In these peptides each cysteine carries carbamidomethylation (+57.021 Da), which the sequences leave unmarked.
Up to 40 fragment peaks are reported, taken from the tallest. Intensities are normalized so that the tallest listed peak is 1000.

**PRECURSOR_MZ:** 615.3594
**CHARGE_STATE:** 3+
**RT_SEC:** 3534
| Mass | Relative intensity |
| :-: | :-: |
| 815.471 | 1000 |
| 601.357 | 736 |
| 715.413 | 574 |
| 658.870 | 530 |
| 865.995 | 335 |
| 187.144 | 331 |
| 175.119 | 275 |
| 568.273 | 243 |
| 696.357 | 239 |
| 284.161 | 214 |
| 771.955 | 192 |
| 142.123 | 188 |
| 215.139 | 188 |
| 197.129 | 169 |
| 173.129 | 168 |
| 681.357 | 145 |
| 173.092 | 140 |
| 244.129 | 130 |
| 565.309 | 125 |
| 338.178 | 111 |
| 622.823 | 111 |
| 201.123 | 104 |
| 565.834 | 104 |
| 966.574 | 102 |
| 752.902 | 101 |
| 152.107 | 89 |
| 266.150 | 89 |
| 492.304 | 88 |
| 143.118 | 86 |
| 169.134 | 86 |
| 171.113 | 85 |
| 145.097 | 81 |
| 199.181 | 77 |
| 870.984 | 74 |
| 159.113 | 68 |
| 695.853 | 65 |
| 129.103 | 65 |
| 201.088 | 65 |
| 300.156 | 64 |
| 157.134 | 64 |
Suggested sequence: LTSLLDAFPLRELVTR - very strong, 99%
Mods: none; Chemical formula: C84H142N22O24; Calculated monoisotopic mass: 1843.0567 Da; Matched intensity: 67%; Observed mass: 1843.056 Da; Residues the ladder does not order: P9-T15
Fragment assignments: 173.13 [int. SL-CO], 175.12 [y1], 187.14 [a2], 197.13 [b2-H2O], 201.12 [int. SL], 215.14 [b2], 284.16 [b3-H2O], 300.16 [int. LDA], 492.30 [y8++], 565.83 [y9++], 601.36 [y10++], 658.87 [y11++], 715.41 [y12++], 771.96 [y13++], 815.47 [y14++], 866.00 [y15++], 966.57 [y8-NH3]

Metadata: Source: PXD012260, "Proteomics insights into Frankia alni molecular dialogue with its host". Biological source: Frankia alni ACN14a. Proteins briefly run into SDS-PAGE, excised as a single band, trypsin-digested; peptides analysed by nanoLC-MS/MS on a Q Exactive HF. Sample details: strain: ACN14a. Proteins were proteolysed with trypsin.